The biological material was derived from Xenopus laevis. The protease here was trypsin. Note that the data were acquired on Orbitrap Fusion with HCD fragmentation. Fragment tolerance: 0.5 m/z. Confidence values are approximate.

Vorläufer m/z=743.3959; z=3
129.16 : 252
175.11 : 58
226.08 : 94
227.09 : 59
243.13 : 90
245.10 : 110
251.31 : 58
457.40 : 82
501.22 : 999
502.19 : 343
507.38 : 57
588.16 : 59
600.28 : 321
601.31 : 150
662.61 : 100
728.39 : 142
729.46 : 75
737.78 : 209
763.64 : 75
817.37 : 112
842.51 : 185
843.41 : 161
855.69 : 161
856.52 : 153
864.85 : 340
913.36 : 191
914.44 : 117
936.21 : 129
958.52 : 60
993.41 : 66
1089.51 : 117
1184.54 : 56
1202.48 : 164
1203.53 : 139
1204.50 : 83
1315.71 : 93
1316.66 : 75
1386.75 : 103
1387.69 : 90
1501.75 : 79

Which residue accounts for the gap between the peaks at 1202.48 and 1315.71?
Gap of 113.23 observed, consistent with residue mass 113.08 for leucine or isoleucine (L/I).

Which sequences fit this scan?
EDLTEVRDMLLANKVPASAR
Estimated probability: 99%

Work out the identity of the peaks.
[(175.11, "y1"), (245.10, "b2"), (251.31, "y5^2"), (457.40, "y9^2"), (501.22, "y5"), (502.19, "y5 iso1"), (588.16, "b5"), (600.28, "y6"), (601.31, "y6 iso1"), (728.39, "y7"), (729.46, "y7 iso1"), (737.78, "parent-18^3"), (842.51, "y8"), (855.69, "b15-18^2"), (864.85, "b15^2"), (913.36, "y9 or b16^2"), (936.21, "y17^2"), (958.52, "b8"), (1089.51, "b9"), (1184.54, "b10-18"), (1202.48, "b10"), (1203.53, "b10 iso1"), (1315.71, "b11"), (1316.66, "b11 iso1"), (1386.75, "b12"), (1387.69, "b12 iso1")]